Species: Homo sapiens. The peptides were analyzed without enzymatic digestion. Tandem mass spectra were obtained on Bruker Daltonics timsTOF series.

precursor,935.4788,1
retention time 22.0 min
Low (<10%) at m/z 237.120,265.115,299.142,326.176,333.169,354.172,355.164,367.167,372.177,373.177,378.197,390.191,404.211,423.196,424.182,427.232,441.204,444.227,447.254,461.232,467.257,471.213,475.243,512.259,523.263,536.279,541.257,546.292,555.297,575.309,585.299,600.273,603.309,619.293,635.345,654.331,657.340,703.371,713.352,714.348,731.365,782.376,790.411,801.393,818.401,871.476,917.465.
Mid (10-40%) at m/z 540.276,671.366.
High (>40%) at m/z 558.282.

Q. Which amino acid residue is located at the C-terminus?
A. V (valine).

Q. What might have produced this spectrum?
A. TYLPAGQSV
Match confidence: 0.99

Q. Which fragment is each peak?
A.
y6	558.282
y7	671.366
y6-H2O	540.276
int PAGQ	354.172
int PAGQS	441.204
b7	731.365
a7	703.371
b8	818.401
y6-NH3	541.257
b7-NH3	714.348
b5	546.292
b6	603.309
b4	475.243
b3	378.197
b6-H2O	585.299
b2	265.115
a2	237.120
y7-NH3	654.331
precursor-H2O	917.465
y4	390.191
a4	447.254
y3	333.169
y5	461.232
y4-H2O	372.177
b7-H2O	713.352
a8	790.411
a6	575.309

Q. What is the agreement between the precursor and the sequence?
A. Referenced to the computed m/z of 935.4833, the error is -4.8 ppm.